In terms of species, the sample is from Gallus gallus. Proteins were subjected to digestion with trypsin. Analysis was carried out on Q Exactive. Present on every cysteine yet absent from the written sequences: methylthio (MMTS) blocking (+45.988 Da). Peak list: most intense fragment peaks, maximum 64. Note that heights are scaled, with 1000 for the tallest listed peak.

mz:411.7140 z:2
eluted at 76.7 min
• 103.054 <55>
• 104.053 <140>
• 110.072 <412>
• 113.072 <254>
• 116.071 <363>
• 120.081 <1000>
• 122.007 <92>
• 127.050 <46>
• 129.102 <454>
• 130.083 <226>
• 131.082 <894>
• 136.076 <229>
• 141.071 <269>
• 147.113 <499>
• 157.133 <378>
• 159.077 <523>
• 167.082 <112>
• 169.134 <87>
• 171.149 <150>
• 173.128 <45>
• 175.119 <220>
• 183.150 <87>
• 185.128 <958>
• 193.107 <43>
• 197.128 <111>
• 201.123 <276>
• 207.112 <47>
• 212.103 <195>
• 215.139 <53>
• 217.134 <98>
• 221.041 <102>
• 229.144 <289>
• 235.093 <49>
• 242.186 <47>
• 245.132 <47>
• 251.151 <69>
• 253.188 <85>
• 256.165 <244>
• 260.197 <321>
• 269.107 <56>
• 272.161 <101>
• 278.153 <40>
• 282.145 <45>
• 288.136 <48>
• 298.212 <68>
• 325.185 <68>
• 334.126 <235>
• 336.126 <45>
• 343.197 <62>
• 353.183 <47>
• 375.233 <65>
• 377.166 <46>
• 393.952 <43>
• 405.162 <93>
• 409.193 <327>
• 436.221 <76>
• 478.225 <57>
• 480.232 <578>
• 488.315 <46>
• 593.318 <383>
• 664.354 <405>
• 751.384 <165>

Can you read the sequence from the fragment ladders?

The precursor, m/z 411.7140 with charge state 2+, has neutral mass 821.413 Da.

y series, read from the C-terminus, starting from water plus a proton (19.018):
y1 147.113: +128.095 = K
y2 260.197: +113.084 = L/I
y3 409.193: +148.996 = C(+45.99)
y4 480.232: +71.039 = A
y5 593.318: +113.086 = L/I
y6 664.354: +71.036 = A
y7 751.384: +87.030 = S
The whole peptide (MH+) lies 71.04 above the last y ion, matching A

b series, reading in from the N-terminus, initial value a proton (1.007):
b2 159.077: +158.070 = a gap that may be A + S, or G + T (this step gives no order)
b4 343.197: +184.120 = a gap that may be A + L/I (this step gives no order)

This spectrum was matched to ASALACLK, which has a computed mass of 821.414 Da. These steps cannot tell L from I.

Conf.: 0.99
Ion assignments: 147.11 -> y1; 260.20 -> y2; 409.19 -> y3; 480.23 -> y4; 593.32 -> y5; 664.35 -> y6; 751.38 -> y7; 159.08 -> b2; 343.20 -> b4; 129.10 -> y1-H2O; 242.19 -> y2-H2O; 212.10 -> b3-H2O; 325.19 -> b4-H2O; 131.08 -> a2; 256.17 -> int(ALA); 272.16 -> int(SAL); 334.13 -> int(LAC); 405.16 -> int(ALAC)